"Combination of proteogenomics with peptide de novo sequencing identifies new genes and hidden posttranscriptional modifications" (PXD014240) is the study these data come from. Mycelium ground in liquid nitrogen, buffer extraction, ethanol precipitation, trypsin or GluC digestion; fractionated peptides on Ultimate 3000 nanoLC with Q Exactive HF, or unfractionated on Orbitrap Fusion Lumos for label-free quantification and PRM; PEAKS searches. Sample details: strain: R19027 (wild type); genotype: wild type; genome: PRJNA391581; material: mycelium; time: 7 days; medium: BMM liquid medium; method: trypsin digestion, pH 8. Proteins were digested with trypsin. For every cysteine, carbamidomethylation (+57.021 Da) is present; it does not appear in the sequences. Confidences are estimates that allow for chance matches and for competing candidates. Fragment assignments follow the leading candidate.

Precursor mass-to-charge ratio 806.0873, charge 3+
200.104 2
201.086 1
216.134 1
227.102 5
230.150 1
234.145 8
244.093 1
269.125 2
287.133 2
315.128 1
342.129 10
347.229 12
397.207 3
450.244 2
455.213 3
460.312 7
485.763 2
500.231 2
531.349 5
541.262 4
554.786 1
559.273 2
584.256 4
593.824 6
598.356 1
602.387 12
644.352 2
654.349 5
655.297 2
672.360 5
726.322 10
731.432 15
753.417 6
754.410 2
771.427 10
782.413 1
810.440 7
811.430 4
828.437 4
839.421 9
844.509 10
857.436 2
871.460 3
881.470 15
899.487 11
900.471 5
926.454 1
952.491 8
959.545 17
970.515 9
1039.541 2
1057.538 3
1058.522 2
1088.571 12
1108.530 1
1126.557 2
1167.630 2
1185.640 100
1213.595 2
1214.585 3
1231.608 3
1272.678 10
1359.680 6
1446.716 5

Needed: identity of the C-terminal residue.
Lysine, i.e. K.

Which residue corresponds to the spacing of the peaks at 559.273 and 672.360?
A gap of 113.087 fits leucine or isoleucine (L/I), residue mass 113.084.

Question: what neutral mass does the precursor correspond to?
A neutral mass of 2415.240 Da follows from (m/z − 1.00728) × 3.

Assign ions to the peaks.
234.145 [y2 +SK] | 347.229 [y3 +L] | 460.312 [y4 +I] | 531.349 [y5 +A] | 602.387 [y6 +A] | 731.432 [y7 +E] | 844.509 [y8 +L] | 959.545 [y9 +D] | 1088.571 [y10 +E] | 1185.640 [y11 +P] | 1272.678 [y12 +S] | 1359.680 [y13 +S] | 1446.716 [y14 +S] | 201.086 [b2 +EA] | 559.273 [b5 +TKE] | 672.360 [b6 +I] | 771.427 [b7 +V] | 828.437 [b8 +G] | 899.487 [b9 +A] | 450.244 [b9++] | 970.515 [b10 +A] | 485.763 [b10++] | 1057.538 [b11 +S] | 1231.608 [b13 +SS] | 216.134 [y2-H2O] | 1167.630 [y11-H2O] | 541.262 [b5-H2O] | 654.349 [b6-H2O] | 753.417 [b7-H2O] | 754.410 [b7-NH3] | 810.440 [b8-H2O] | 811.430 [b8-NH3] | 881.470 [b9-H2O] | 952.491 [b10-H2O] | 1039.541 [b11-H2O] | 1126.557 [b12-H2O] | 1213.595 [b13-H2O] | 1214.585 [b13-NH3] | 200.104 [int. GAA] | 227.102 [int. PE] | 230.150 [int. TK] | 287.133 [int. GAAS] | 342.129 [int. PED] | 455.213 [int. PEDL] | 584.256 [int. PEDLE] | 655.297 [int. PEDLEA]

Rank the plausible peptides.
EATKEIVGAASSSPEDLEAAILSK
Estimated probability: 99%

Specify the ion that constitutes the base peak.
For m/z 1185.640, the assignment is y11: the last 11 residues (PEDLEAAILSK), charge 1+.

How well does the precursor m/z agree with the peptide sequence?
The error is +0.8 ppm, given a calculated m/z of 806.0866.

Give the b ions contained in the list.
b2, b5, b6, b7, b8, b9, b10, b11 and b13.

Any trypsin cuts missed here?
1 missed: after K4.